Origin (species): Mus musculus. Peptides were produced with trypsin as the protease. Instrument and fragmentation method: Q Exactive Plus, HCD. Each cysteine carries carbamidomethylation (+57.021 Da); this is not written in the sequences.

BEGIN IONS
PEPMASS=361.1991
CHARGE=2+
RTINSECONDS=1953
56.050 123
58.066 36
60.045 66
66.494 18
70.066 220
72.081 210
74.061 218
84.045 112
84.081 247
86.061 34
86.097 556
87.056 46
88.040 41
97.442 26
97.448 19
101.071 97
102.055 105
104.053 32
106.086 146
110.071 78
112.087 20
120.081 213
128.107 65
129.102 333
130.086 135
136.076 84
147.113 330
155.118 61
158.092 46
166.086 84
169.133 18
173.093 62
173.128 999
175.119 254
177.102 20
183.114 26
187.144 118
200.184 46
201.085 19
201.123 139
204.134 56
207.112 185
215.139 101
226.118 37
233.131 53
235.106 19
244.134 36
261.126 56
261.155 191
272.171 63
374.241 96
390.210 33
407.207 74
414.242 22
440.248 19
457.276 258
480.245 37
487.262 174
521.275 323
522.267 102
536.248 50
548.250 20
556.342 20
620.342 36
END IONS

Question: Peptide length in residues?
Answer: It contains 7 residues.

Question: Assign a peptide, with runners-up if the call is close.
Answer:
1. TVM[Oxidation]IGGK (prob. 0.99)

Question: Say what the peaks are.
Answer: 173.128 (a2), 86.097 (imm. L/I), 129.102 (y1-H2O), 147.113 (y1), 521.275 (y5), 457.276 (y5-CH4SO), 84.081 (imm. K-NH3), 74.061 (a1), 72.081 (imm. V), 261.155 (y3), 201.123 (b2), 130.086 (y1-NH3), 374.241 (y4), 261.126 (int M[Oxidation]I), 204.134 (y2), 233.131 (int M[Oxidation]I-CO), 620.342 (y6), 104.053 (imm. M), 183.114 (b2-H2O), 556.342 (y6-CH4SO)

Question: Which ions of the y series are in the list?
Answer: y1, y2, y3, y4, y5 and y6.